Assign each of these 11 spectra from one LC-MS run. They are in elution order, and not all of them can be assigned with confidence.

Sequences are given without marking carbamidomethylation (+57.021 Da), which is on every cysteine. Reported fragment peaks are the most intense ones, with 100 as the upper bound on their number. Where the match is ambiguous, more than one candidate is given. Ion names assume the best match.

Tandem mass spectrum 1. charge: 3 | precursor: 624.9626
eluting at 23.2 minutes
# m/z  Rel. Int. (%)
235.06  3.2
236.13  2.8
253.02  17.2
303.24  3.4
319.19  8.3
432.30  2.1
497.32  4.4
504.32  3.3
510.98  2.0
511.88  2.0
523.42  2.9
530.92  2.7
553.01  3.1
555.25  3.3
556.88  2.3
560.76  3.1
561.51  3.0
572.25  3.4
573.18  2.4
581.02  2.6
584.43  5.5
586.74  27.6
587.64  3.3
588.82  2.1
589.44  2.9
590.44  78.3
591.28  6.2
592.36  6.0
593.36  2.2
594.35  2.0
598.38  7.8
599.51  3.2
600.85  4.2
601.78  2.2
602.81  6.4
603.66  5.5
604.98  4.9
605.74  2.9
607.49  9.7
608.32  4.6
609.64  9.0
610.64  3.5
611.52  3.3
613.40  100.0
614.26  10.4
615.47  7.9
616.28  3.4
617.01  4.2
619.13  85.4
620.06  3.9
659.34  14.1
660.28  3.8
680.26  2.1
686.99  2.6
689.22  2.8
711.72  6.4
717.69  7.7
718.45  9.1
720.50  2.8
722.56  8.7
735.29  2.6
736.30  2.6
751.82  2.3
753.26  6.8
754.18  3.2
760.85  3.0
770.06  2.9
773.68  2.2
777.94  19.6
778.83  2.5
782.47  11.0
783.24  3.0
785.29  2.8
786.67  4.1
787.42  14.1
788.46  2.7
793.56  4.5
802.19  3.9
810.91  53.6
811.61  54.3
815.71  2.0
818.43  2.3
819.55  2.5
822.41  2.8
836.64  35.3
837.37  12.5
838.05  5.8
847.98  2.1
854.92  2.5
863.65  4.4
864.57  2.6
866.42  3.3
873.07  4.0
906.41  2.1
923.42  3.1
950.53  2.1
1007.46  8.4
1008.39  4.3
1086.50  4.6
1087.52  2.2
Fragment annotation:
| m/z | ion |
|---|---|
| 319.19 | y3 |
| 659.34 | y6 |
| 787.42 | y7 |
| 950.53 | y8 |
| 1007.46 | y9 |
| 782.47 | y15^2+ |
| 810.91 | y16^2+ |
| 586.74 | y17^3+ |
| 253.02 | b2 |
| 753.26 | b8 |
| 866.42 | b9 |
| 923.42 | b10 |
| 1086.50 | b11 |
| 777.94 | b15^2+ |
| 235.06 | b2-H2O |
| 735.29 | b8-H2O |
| 619.13 | prec-H2O^3+ |
| 660.28 | y6 M+1 |
| 754.18 | b8 M+1 |
| 788.46 | y7 M+1 |
| 1008.39 | y9 M+1 |
| 1087.52 | b11 M+1 |
Sequence: DHGEGGSIIGYKPQDGDK (0.99)
Molecular formula: C79H121N23O30
Calculated mass: 1871.8650 Da
Error: +0.5 ppm
Explained intensity: 35%
Observed mass: 1871.866 Da

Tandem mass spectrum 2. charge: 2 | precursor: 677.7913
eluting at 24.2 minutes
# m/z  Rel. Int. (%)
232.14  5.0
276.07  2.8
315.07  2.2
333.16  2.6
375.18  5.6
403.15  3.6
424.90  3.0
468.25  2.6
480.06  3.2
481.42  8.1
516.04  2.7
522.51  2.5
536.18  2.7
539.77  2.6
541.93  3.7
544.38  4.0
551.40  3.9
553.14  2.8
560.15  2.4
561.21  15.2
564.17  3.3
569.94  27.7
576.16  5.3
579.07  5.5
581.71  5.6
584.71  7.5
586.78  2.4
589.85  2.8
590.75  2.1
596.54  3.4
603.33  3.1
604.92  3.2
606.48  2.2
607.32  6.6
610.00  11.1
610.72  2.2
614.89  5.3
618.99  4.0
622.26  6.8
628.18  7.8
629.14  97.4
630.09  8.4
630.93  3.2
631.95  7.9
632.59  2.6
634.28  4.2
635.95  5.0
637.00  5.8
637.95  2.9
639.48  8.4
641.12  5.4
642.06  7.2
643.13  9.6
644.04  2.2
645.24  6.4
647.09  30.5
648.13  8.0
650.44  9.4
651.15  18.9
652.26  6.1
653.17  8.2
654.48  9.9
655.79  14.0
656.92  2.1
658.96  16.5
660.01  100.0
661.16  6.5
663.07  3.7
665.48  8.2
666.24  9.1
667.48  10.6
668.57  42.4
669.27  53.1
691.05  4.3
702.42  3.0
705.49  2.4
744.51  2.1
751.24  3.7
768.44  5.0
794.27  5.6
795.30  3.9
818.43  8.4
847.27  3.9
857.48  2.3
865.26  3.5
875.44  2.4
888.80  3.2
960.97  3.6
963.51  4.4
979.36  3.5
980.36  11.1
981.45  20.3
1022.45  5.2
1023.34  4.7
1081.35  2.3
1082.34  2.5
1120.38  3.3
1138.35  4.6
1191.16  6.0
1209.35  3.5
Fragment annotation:
| m/z | ion |
|---|---|
| 276.07 | y2 |
| 551.40 | y5 |
| 665.48 | y6 |
| 794.27 | y7 |
| 980.36 | y9 |
| 569.94 | y11^2+ |
| 375.18 | b4 |
| 561.21 | b6 |
| 875.44 | b9 |
| 1022.45 | b10 |
| 669.27 | prec-H2O^2+ |
Sequence: DTGTDAENAFGEK (0.99)
Molecular formula: C55H83N15O25
Calculated mass: 1353.5685 Da
Error: -0.3 ppm
Explained intensity: 16%
Observed mass: 1353.568 Da

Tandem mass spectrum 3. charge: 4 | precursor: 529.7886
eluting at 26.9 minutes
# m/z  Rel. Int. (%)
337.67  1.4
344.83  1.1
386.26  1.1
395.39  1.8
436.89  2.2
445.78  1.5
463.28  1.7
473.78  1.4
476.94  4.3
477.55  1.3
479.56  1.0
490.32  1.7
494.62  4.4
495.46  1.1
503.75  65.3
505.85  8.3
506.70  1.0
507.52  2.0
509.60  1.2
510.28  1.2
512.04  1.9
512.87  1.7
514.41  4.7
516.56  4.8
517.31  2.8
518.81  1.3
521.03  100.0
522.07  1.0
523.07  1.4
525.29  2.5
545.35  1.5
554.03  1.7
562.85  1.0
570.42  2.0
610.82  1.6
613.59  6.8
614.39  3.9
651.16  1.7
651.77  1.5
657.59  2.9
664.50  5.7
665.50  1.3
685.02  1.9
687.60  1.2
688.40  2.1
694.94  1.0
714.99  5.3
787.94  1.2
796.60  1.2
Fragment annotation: none
Sequence: unidentified
Observed mass: 2115.125 Da

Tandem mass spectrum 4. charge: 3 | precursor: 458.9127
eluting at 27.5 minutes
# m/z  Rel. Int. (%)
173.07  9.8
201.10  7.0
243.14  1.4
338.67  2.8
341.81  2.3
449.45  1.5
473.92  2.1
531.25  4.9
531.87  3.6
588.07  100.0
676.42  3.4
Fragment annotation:
| m/z | ion |
|---|---|
| 473.92 | y8^2+ |
| 531.25 | y9^2+ |
| 588.07 | y10^2+ |
| 201.10 | b2 |
| 173.07 | a2 |
Sequence: SILDSINKAEER (0.90)
Molecular formula: C57H99N17O22
Calculated mass: 1373.7151 Da
Error: +0.9 ppm
Explained intensity: 89%
Observed mass: 1373.716 Da

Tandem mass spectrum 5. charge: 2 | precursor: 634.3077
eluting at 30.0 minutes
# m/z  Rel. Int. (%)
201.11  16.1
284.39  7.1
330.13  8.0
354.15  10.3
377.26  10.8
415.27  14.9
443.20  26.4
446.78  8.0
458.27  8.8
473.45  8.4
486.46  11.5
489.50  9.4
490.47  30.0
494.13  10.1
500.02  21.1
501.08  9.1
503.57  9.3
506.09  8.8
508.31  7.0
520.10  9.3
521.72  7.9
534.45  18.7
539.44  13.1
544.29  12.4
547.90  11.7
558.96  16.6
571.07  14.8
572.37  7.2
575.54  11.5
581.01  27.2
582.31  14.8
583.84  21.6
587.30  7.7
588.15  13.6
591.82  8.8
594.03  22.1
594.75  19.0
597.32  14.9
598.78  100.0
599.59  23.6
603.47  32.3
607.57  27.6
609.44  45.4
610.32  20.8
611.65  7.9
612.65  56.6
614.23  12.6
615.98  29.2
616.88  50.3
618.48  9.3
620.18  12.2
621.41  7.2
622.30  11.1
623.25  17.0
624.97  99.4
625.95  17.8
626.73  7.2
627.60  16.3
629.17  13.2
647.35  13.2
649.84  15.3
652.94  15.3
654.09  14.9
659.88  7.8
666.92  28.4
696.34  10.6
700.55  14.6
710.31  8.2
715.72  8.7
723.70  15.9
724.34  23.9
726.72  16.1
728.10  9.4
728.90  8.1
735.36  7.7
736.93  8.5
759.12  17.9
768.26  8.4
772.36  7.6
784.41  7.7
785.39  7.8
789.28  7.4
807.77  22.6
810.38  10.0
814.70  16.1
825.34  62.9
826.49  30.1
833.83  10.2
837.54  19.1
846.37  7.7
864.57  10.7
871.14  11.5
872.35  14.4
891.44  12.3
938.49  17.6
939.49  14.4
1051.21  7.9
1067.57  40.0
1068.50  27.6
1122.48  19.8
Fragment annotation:
| m/z | ion |
|---|---|
| 377.26 | y3 |
| 724.34 | y6 |
| 825.34 | y7 |
| 938.49 | y8 |
| 1067.57 | y9 |
| 534.45 | y9^2+ |
| 598.78 | y10^2+ |
| 201.11 | b2 |
| 330.13 | b3 |
| 443.20 | b4 |
| 544.29 | b5 |
| 891.44 | b8 |
| 415.27 | a4 |
| 624.97 | prec-H2O^2+ |
| 826.49 | y7 M+1 |
| 1068.50 | y9 M+1 |
Sequence: AEEITSFIDDK (0.99)
Molecular formula: C55H86N12O22
Calculated mass: 1266.5980 Da
Error: +2.3 ppm
Explained intensity: 30%
Observed mass: 1266.601 Da

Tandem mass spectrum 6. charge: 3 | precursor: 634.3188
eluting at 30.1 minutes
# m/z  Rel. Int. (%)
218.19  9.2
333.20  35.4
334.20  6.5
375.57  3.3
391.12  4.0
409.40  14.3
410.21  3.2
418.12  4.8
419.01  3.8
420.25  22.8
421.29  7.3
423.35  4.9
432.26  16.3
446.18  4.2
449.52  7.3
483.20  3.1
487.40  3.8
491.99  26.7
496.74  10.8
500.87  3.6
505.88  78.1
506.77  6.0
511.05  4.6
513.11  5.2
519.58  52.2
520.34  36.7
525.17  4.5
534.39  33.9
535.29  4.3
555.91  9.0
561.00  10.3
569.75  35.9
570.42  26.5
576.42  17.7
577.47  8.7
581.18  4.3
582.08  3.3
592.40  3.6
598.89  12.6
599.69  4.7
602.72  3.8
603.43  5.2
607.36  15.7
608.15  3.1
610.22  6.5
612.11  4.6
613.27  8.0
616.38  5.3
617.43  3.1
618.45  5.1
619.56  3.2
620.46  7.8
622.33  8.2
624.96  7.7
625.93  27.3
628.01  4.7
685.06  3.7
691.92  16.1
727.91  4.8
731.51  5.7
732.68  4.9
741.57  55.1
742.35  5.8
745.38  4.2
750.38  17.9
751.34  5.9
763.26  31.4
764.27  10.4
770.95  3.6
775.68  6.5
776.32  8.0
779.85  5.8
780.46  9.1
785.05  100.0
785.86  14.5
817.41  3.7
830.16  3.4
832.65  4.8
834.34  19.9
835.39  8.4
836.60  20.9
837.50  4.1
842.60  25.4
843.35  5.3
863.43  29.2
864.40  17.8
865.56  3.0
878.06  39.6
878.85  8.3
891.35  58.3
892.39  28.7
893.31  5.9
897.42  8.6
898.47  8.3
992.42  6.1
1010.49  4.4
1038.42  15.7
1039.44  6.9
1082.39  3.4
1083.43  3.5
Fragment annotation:
| m/z | ion |
|---|---|
| 218.19 | y2 |
| 333.20 | y3 |
| 420.25 | y4 |
| 763.26 | y7 |
| 834.34 | y8 |
| 891.35 | y9 |
| 1038.42 | y10 |
| 519.58 | y10^2+ |
| 576.42 | y11^2+ |
| 750.38 | b9 |
| 863.43 | b10 |
| 432.26 | b10^2+ |
| 1010.49 | b11 |
| 505.88 | b11^2+ |
| 534.39 | b12^2+ |
| 569.75 | b13^2+ |
| 691.92 | b15^2+ |
| 741.57 | b16^2+ |
| 785.05 | b17^2+ |
| 842.60 | b18^2+ |
| 878.06 | b19^2+ |
| 496.74 | b11-H2O^2+ |
| 561.00 | b13-H2O^2+ |
| 421.29 | y4 M+1 |
| 751.34 | b9 M+1 |
| 764.27 | y7 M+1 |
| 835.39 | y8 M+1 |
| 864.40 | b10 M+1 |
| 892.39 | y9 M+1 |
| 1039.44 | y10 M+1 |
Sequence: GGAGHGSLIIFGAEDVSDAK (0.99)
Molecular formula: C82H129N23O29
Calculated mass: 1899.9327 Da
Error: +1.0 ppm
Explained intensity: 62%
Observed mass: 1899.935 Da

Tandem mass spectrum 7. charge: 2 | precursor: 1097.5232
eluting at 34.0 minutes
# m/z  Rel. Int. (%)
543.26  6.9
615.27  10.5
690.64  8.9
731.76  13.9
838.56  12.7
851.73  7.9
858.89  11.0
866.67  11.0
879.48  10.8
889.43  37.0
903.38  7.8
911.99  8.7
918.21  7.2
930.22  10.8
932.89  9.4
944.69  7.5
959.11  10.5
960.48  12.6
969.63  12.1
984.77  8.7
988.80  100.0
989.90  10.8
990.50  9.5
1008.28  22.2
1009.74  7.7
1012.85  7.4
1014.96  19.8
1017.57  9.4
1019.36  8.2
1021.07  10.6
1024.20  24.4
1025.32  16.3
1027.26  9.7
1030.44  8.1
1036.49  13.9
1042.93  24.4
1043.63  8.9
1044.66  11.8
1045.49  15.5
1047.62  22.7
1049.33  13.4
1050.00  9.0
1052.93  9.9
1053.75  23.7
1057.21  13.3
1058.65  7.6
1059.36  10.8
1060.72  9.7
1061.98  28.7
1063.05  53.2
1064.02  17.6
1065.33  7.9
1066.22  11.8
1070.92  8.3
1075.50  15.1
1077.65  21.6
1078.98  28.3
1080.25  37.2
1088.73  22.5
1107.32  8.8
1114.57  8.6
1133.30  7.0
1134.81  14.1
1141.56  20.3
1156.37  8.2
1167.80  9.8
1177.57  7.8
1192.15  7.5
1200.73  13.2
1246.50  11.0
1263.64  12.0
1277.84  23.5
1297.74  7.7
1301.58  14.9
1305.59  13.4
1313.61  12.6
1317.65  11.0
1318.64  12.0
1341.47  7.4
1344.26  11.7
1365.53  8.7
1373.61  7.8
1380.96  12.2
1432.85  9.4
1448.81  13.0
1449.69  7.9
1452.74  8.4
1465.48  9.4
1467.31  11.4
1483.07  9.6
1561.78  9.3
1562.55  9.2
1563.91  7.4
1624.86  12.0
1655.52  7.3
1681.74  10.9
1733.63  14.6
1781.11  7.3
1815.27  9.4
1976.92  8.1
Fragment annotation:
| m/z | ion |
|---|---|
| 889.43 | y8 |
| 960.48 | y9 |
| 1017.57 | y10 |
| 1317.65 | y13 |
| 1448.81 | y14 |
| 1561.78 | y15 |
| 1177.57 | b10 |
| 1305.59 | b12 |
| 1733.63 | b16 |
| 1976.92 | b18 |
| 543.26 | y5-NH3 |
| 615.27 | b5-H2O |
| 1449.69 | y14 M+1 |
Sequence: ENEFILMNDAGASIEVNEAK (0.90)
Molecular formula: C93H148N24O35S
Calculated mass: 2193.0260 Da
Error: +2.7 ppm
Explained intensity: 12%
Observed mass: 2193.032 Da

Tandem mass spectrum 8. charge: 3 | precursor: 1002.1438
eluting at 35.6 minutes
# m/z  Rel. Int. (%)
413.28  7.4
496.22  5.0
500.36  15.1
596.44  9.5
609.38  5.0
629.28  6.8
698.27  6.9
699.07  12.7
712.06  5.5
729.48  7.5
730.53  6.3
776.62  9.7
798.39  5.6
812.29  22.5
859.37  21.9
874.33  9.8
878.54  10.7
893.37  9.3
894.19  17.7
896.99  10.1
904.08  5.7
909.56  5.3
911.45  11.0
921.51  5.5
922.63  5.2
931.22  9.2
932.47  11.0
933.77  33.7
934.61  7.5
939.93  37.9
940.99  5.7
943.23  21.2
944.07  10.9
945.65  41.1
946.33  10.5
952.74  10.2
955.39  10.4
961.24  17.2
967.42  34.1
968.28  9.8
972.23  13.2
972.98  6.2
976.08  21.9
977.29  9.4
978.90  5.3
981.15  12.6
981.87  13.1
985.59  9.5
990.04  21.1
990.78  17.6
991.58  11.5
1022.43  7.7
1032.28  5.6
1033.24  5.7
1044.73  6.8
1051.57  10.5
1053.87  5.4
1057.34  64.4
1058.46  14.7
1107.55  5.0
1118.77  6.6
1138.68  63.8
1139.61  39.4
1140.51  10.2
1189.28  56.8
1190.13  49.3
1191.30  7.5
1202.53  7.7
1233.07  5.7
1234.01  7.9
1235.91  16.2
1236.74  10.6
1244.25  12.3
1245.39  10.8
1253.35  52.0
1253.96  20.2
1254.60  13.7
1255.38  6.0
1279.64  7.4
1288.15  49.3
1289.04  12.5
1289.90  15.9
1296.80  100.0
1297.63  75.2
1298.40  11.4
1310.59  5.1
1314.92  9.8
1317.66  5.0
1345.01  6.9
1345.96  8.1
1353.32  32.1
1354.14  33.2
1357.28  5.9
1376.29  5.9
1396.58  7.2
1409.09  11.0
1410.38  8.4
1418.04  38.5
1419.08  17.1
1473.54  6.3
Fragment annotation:
| m/z | ion |
|---|---|
| 496.22 | y4 |
| 698.27 | y12^2+ |
| 776.62 | y14^2+ |
| 812.29 | y15^2+ |
| 893.37 | y16^2+ |
| 943.23 | y17^2+ |
| 1057.34 | y19^2+ |
| 1138.68 | y20^2+ |
| 1189.28 | y21^2+ |
| 1253.35 | y22^2+ |
| 1296.80 | y23^2+ |
| 1353.32 | y24^2+ |
| 1418.04 | y25^2+ |
| 945.65 | y25^3+ |
| 413.28 | b4 |
| 500.36 | b5 |
| 729.48 | b7 |
| 976.08 | b18^2+ |
| 1244.25 | y22-H2O^2+ |
| 1202.53 | b11-NH3 |
Sequence: AVELSQTYDIVYAGVGFHPSDCVSFDK (0.99)
Molecular formula: C135H198N32O44S
Calculated mass: 3003.3960 Da
Error: +4.5 ppm
Explained intensity: 36%
Observed mass: 3003.410 Da

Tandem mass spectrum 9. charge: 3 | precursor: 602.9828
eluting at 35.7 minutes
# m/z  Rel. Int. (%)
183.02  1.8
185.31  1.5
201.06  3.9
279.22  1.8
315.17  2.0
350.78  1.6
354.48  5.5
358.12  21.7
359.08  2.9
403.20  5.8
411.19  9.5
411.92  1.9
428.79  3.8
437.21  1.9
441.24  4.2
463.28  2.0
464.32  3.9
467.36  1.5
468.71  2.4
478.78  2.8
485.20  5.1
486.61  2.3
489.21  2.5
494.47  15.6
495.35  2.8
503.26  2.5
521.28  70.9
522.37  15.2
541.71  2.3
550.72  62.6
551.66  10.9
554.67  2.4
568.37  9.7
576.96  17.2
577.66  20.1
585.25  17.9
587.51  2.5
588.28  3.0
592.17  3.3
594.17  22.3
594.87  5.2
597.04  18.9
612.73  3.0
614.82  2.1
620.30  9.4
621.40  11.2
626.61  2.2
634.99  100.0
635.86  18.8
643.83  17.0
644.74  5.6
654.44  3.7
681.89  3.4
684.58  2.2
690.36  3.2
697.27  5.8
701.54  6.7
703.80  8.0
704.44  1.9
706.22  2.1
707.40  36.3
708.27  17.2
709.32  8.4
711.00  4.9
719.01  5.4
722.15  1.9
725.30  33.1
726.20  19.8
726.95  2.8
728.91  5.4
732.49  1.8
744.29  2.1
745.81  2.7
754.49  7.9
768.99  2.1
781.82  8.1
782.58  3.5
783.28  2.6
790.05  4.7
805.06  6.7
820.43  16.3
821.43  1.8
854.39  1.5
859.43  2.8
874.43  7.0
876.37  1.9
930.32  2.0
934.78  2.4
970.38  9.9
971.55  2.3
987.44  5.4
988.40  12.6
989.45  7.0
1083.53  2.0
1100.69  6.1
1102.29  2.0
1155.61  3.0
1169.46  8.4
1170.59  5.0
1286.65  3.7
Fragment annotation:
| m/z | ion |
|---|---|
| 358.12 | y3 |
| 521.28 | y4 |
| 620.30 | y5 |
| 707.40 | y6 |
| 820.43 | y7 |
| 411.19 | y7^2+ |
| 790.05 | y14^2+ |
| 585.25 | b5 |
| 874.43 | b8 |
| 987.44 | b9 |
| 494.47 | b9^2+ |
| 1100.69 | b10 |
| 550.72 | b10^2+ |
| 594.17 | b11^2+ |
| 1286.65 | b12 |
| 643.83 | b12^2+ |
| 503.26 | y4-H2O |
| 690.36 | y6-NH3 |
| 970.38 | b9-NH3 |
| 1169.46 | b11-H2O |
| 634.99 | b12-H2O^2+ |
| 201.06 | a2 |
| 725.30 | b13^2+ or b7-H2O |
| 597.04 | prec-H2O^3+ |
| 359.08 | y3 M+1 |
| 522.37 | y4 M+1 |
| 708.27 | y6 M+1 |
| 821.43 | y7 M+1 |
| 971.55 | b9-NH3 M+1 |
| 1170.59 | b11-H2O M+1 |
Sequence: LDLNEGTMILSVYNPK (0.99)
Molecular formula: C80H131N19O26S
Calculated mass: 1805.9233 Da
Error: +1.8 ppm
Explained intensity: 62%
Observed mass: 1805.927 Da

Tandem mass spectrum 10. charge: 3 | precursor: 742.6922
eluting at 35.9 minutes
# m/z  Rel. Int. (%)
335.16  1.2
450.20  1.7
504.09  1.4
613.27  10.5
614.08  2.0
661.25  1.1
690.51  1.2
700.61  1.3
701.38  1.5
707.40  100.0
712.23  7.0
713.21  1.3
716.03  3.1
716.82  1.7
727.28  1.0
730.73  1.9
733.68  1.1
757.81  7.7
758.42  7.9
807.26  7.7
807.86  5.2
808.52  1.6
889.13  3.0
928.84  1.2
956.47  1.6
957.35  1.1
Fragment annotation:
| m/z | ion |
|---|---|
| 613.27 | y4 |
| 712.23 | y5 |
| 758.42 | b7 |
| 757.81 | b14^2+ |
| 807.86 | b15^2+ |
| 889.13 | b16^2+ |
| 614.08 | y4 M+1 |
| 713.21 | y5 M+1 |
Sequence: LLSEM[Oxidation]APVVGMEQLVYDCR (0.90)
Molecular formula: C95H156N24O31S3
Calculated mass: 2225.0530 Da
Error: +0.8 ppm
Explained intensity: 25%
Observed mass: 2225.055 Da

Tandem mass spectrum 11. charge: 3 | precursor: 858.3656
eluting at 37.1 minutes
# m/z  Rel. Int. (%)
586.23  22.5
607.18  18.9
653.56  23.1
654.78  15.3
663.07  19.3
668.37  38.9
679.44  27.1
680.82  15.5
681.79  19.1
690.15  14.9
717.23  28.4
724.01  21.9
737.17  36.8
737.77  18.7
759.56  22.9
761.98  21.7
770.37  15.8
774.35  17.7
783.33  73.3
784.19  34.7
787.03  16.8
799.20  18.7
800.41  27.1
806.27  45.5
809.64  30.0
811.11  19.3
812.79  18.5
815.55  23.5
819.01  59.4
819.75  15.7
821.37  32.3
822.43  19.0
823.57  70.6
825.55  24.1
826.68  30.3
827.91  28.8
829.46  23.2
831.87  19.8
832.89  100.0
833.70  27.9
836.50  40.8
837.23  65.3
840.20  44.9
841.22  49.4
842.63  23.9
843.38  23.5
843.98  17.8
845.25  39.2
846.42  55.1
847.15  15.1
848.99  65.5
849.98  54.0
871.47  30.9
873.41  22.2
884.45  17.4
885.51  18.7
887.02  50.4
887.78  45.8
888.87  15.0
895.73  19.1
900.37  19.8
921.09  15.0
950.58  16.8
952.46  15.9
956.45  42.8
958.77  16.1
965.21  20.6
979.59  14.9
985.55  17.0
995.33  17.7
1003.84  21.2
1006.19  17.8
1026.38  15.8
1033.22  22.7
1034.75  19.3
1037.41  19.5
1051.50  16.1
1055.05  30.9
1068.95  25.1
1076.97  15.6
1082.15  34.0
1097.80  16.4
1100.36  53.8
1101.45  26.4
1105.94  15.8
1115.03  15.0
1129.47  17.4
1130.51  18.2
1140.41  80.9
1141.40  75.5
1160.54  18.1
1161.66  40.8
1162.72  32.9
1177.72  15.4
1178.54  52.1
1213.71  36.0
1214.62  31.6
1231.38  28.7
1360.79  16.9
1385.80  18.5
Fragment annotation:
| m/z | ion |
|---|---|
| 668.37 | y5 |
| 783.33 | y6 |
| 884.45 | y7 |
| 985.55 | y8 |
| 1100.36 | y9 |
| 1213.71 | y10 |
| 809.64 | y13^2+ |
| 1076.97 | y17^2+ |
| 770.37 | b7 |
| 956.45 | b8 |
| 1231.38 | b10 |
| 680.82 | b11^2+ |
| 737.17 | b12^2+ |
| 845.25 | b14^2+ |
| 1140.41 | b19^2+ |
| 836.50 | b14-H2O^2+ |
| 887.02 | b15-H2O^2+ |
| 784.19 | y6 M+1 |
| 1101.45 | y9 M+1 |
| 1214.62 | y10 M+1 |
Sequence: SIGYSFDWDCEIDTTDPNYFK (0.99)
Molecular formula: C116H157N25O40S
Calculated mass: 2572.0740 Da
Error: +0.4 ppm
Explained intensity: 25%
Observed mass: 2572.075 Da

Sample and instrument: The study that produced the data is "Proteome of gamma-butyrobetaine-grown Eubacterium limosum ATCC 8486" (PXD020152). The specimen is from Eubacterium limosum. Sample details: strain: ATCC 8486; genome: CP019962.1; material: cells; treatment: gamma-butyrobetaine as growth substrate; dose: 50 mM; medium: defined anaerobic low salt medium. Digestion: trypsin. Instrument: Orbitrap Fusion. Expect fragment mass errors of up to 0.5 m/z.